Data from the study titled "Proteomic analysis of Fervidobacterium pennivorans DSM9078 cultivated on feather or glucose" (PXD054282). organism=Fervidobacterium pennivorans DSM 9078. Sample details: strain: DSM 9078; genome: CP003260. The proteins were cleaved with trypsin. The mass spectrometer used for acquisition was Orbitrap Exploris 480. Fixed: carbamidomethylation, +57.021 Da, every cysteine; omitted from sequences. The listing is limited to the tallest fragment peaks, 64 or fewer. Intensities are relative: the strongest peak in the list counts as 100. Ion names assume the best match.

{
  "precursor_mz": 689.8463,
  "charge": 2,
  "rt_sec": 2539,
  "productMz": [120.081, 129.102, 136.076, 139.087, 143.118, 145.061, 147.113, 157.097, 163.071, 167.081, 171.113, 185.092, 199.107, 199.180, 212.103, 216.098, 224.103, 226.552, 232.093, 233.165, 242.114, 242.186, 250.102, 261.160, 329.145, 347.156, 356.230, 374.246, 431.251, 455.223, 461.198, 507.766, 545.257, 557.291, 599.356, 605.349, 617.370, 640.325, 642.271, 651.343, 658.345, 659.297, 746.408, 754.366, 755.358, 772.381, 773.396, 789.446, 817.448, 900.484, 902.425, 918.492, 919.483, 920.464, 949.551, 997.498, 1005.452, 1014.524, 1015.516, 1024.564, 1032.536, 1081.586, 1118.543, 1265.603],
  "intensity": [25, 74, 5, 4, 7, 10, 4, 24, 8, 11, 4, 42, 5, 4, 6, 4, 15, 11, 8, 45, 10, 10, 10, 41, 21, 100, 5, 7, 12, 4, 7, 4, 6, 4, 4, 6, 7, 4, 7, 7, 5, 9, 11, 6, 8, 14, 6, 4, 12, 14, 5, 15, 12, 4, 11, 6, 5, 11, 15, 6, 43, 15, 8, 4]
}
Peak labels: 163.071 [y2], 250.102 [y3], 347.156 [y4], 461.198 [y5], 1005.452 [y10], 1118.543 [y11], 1265.603 [y12], 261.160 [b2], 374.246 [b3], 617.370 [b5], 746.408 [b6], 817.448 [b7], 918.492 [b8], 1032.536 [b9], 145.061 [y2-18], 232.093 [y3-18], 329.145 [y4-18], 356.230 [b3-18], 599.356 [b5-18], 900.484 [b8-18], 1014.524 [b9-18], 1015.516 [b9-17], 507.766 [b9-18^2], 233.165 [a2], 789.446 [a7], 157.097 [int PS-28], 167.081 [int PS-18], 185.092 [int PS], 212.103 [int NP], 216.098 [int TN], 224.103 [int PSG-18], 242.114 [int PSG], 242.186 [int LK], 120.081 [imm(F)]
Ranking:
* IFLKDEATNPSGS | near certain, 99%
Modified residues: none
Molecular formula: C60H95N15O22
Calculated monoisotopic mass: 1377.6776 Da
Precursor mass error: +0.3 ppm
Intensity explained: 67%
Cleavages seen: 10 of 12
Organism: Fervidobacterium pennivorans
Precursor neutral mass: 1377.678 Da
Peptide ends: one end was not made by the enzyme